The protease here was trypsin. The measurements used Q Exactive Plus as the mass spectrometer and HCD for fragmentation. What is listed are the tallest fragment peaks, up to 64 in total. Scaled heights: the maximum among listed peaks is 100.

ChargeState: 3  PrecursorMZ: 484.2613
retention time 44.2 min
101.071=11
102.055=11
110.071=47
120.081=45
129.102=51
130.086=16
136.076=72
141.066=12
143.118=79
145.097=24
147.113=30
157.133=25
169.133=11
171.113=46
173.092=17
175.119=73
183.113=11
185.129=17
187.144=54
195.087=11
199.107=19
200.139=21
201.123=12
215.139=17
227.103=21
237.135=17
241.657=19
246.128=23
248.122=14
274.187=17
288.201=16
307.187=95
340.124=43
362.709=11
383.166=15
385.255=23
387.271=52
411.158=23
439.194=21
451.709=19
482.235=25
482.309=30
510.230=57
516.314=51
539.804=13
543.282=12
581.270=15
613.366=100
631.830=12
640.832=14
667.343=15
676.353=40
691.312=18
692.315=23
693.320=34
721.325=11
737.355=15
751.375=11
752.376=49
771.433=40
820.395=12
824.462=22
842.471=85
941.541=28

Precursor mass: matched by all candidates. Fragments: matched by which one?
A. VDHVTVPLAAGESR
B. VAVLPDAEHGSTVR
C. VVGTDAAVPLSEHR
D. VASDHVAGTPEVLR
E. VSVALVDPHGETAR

Best fit: D

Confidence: confident, 99%
Ions assigned: 175.119 is y1, 288.201 is y2, 387.271 is y3, 516.314 is y4, 613.366 is y5, 307.187 is y5²⁺, 771.433 is y7, 842.471 is y8, 941.541 is y9, 539.804 is y10²⁺, 640.832 is y12²⁺, 676.353 is y13²⁺, 171.113 is b2, 510.230 is b5, 737.355 is b8, 824.462 is y8-H2O, 631.830 is y12-H2O²⁺, 667.343 is y13-H2O²⁺, 820.395 is b9-H2O, 143.118 is a2, 482.235 is a5, 199.107 is internal TP, 227.103 is internal PE, 237.135 is internal HV, 340.124 is internal SDH, 439.194 is internal SDHV, 102.055 is imm. E, 110.071 is imm. H